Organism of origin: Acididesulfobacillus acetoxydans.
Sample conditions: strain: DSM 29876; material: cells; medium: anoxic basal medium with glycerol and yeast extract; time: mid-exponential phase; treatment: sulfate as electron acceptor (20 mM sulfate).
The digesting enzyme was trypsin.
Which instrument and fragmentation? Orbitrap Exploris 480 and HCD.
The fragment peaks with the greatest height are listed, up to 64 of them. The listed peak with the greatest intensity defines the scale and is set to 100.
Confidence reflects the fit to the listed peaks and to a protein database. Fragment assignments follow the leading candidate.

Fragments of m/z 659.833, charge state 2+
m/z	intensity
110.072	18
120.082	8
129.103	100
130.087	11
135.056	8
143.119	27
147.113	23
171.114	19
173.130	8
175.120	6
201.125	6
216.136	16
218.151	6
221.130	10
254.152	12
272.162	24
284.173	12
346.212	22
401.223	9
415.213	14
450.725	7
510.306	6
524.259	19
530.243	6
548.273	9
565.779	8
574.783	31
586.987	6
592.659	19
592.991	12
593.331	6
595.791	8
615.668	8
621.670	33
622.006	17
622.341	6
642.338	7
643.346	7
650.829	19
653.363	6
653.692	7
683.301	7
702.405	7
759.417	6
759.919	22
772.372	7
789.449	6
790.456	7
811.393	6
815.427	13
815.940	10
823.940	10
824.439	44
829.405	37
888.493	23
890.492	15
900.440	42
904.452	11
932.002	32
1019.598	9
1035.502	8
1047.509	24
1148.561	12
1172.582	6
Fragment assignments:
ion	m/z
y1 +K	147.113
y2 +H	284.173
y3 +M	415.213
y4 +D	530.243
y6 +NK	772.372
y7 +G	829.405
y8 +A	900.440
y8(2+)	450.725
y9 +F	1047.509
y9(2+)	524.259
y10 +T	1148.561
y10(2+)	574.783
b2 +GL	171.114
b3 +T	272.162
b9	904.452
b10 +M	1035.502
y1-H2O	129.103
y1-NH3	130.087
y7-H2O	811.393
y10-H2O(2+)	565.779
b3-H2O	254.152
b4-H2O	401.223
a2	143.119
p-H2O(2+)	650.829
imm. H	110.072
imm. F	120.082
Best match: GLTFAGNKDMHK [99%]
Modified residues: none
Elemental formula: C57H91N17O17S
Bond coverage: 9 of 11
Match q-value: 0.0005
Observed mass: 1317.651 Da
Stretches of unproven order: G1-L2, N7-K8